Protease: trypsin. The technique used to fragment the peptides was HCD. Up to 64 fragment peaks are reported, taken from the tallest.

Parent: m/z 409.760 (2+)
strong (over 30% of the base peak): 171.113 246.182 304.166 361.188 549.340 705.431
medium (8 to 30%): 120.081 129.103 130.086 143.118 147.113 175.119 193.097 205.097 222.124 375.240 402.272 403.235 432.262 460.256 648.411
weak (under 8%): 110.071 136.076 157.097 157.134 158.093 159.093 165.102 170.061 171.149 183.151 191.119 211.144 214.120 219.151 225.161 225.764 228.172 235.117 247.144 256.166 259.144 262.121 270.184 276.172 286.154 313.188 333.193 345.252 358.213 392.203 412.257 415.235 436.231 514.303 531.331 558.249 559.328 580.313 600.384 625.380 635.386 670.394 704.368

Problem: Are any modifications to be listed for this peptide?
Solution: No, none to report.

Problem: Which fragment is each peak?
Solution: 147.113 = y1 | 246.182 = y2 | 345.252 = y3 | 402.272 = y4 | 549.340 = y5 | 648.411 = y6 | 705.431 = y7 | 171.113 = b2 | 270.184 = b3 | 129.103 = y1-H2O | 130.086 = y1-NH3 | 228.172 = y2-H2O | 143.118 = a2 | 157.097 = internal-GV | 205.097 = internal-FG | 219.151 = internal-VF-CO | 247.144 = internal-VF | 256.166 = internal-GVV | 304.166 = internal-GVF | 361.188 = internal-GVFG | 403.235 = internal-VFGV | 120.081 = F immonium

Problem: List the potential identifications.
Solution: IGVFGVVK
Probability correct: 99%
Alternatives: n/a

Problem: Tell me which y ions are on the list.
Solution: y1, y2, y3, y4, y5, y6 and y7.

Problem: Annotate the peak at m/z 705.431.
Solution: At m/z 705.431: y7, corresponding to the last 7 residues (GVFGVVK), charge 1+.

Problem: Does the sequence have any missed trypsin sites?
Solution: There are none.

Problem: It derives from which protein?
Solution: isoleucine--tRNA ligase (LOC123155529, A0A3B6SU33), residues 669 to 676; number of other genes with the same peptide: 7.